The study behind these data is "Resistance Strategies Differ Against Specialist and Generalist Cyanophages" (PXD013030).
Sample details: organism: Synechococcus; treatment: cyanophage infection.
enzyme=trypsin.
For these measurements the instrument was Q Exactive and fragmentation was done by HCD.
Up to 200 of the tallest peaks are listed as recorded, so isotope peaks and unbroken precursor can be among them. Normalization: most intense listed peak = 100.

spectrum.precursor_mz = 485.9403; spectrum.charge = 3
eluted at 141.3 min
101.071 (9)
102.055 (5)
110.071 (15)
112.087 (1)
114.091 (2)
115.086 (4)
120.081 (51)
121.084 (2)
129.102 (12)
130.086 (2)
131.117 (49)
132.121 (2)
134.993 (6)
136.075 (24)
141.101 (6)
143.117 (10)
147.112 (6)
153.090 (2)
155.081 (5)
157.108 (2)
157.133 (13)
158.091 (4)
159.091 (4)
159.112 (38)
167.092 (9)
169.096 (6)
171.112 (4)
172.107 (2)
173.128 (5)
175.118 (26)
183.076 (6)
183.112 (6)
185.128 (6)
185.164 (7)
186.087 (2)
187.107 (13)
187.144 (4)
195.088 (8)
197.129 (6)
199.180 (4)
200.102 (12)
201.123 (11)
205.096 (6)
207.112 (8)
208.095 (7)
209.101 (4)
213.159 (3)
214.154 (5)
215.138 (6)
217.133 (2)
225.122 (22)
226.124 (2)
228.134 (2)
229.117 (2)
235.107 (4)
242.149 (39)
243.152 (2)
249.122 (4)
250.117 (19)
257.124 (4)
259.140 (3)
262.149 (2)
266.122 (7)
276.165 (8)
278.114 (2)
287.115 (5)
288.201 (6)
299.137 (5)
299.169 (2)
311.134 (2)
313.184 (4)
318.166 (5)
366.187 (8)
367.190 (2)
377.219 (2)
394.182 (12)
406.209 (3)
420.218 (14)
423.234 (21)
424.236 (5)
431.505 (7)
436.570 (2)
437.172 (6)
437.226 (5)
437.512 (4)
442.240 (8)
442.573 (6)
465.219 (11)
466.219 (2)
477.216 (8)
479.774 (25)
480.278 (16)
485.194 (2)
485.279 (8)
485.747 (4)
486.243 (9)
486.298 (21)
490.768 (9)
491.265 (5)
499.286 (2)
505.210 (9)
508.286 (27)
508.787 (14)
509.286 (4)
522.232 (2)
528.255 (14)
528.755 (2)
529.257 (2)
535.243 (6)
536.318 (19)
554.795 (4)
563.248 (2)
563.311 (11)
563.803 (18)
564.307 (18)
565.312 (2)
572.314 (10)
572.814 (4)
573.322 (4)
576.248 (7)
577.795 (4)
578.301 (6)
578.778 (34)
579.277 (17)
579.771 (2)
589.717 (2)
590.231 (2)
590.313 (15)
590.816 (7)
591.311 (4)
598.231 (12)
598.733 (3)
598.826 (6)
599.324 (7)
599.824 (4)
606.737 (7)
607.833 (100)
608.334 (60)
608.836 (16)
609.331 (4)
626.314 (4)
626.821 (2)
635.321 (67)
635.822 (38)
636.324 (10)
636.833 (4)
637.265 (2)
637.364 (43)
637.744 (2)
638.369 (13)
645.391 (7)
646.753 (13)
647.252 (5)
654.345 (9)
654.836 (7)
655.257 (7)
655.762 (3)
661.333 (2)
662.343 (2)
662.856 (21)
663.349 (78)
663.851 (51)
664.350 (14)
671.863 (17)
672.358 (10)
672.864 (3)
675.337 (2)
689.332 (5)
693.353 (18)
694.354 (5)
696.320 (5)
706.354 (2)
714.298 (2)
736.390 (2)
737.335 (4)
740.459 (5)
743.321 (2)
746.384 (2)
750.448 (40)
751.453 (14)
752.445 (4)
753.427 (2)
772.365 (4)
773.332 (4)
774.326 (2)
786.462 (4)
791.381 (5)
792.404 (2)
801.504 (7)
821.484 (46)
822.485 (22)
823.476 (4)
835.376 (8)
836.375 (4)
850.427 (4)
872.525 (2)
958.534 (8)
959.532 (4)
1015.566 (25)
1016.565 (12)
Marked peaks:
ion	m/z
y1	175.118
y2	276.165
y3	423.234
y4	536.318
y5	637.364
y6	750.448
y7	821.484
y8	958.534
y8++	479.774
y9	1015.566
y9++	508.286
y10++	572.314
y11++	607.833
y12++	671.863
b2	242.149
b3	313.184
b6	635.321
b6++	318.166
b7	706.354
y1-H2O	157.108
y1-NH3	158.091
y2-NH3	259.140
y3-NH3	406.209
y10-H2O++	563.311
y10-NH3++	563.803
y11-H2O++	598.826
y11-NH3++	599.324
y12-H2O++	662.856
y12-NH3++	663.349
b2-NH3	225.122
b7-NH3	689.332
a2	214.154
internal AL-CO	157.133
internal GH-CO	167.092
internal QA-CO	172.107
internal AL	185.128
internal QG	186.087
internal LT-CO	187.144
internal GH	195.088
internal LT-H2O	197.129
internal QA	200.102
internal HA	209.101
internal LT	215.138
internal FT	249.122
internal AQG	257.124
internal GHA	266.122
internal AQGH	394.182
Q immonium	101.071
H immonium	110.071
R-NH3 immonium	112.087
F immonium	120.081
F immonium isotope	121.084
b2-NH3 isotope	226.124
b2 isotope	243.152
y3 isotope	424.236
y8++ isotope	480.278
y9++ isotope	508.787
y9++ 2nd isotope	509.286
y10-NH3++ isotope	564.307
y10++ isotope	572.814
y11-NH3++ isotope	599.824
y11++ isotope	608.334
y11++ 2nd isotope	608.836
b6 isotope	636.324
y5 isotope	638.369
y12-NH3++ isotope	663.851
y12-NH3++ 2nd isotope	664.350
y6 isotope	751.453
y7 isotope	822.485
y8 isotope	959.532
y9 isotope	1016.565
Top hit: LQAQGHALTLFTR
Certainty: 99%
Alternatives: n/a
Molecular formula: C65H106N20O18 | Monoisotopic mass: 1454.7994 Da | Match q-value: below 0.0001 | Observed mass: 1454.799 Da | Order not shown by the fragments: none